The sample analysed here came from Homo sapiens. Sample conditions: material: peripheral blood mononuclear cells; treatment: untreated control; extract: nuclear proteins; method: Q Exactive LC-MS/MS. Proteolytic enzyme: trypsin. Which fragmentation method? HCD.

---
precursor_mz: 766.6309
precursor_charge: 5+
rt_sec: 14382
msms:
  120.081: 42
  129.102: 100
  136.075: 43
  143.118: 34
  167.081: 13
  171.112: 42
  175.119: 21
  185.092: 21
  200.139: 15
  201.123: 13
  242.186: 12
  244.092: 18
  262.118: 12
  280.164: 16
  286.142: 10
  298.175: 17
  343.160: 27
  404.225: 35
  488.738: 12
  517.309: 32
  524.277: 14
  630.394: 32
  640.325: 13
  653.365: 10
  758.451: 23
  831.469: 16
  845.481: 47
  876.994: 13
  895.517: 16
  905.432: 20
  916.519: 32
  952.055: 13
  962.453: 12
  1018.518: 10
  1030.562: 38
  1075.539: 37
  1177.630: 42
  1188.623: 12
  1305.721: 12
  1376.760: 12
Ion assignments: imm F (120.081); imm Y (136.075); a2+ (143.118); PS-H2O internal (167.081); b2+ (171.112); y1+ (175.119); PS internal (185.092); AK internal (200.139); SI internal (201.123); LK internal (242.186); NE internal (244.092); FN internal (262.118); LPS-H2O internal (280.164); LPS internal (298.175); VNE internal (343.160); y3+ (404.225); b8++ (488.738); y4+ (517.309); y5+ (630.394); PSIVNE internal (640.325); y11++ (653.365); y6+ (758.451); y15++ (831.469); y7+ (845.481); y16++ (895.517); y8+ (916.519); y17++ (952.055); y9+ (1030.562); b9+ (1075.539); y10+ (1177.630); b10+ (1188.623); y11+ (1305.721); y12+ (1376.760)
Peptide: LGLDYEERVLPSIVNEVLKSVVAKFNASQLITQR
Match probability: 99%
Modifications: none | Formula: C172H286N46O52 | Error: +0.8 ppm | Explained intensity: 81% | Protein match: Prohibitin-2 (PHB2, Q99623) | Species: Homo sapiens | Precursor neutral mass: 3828.118 Da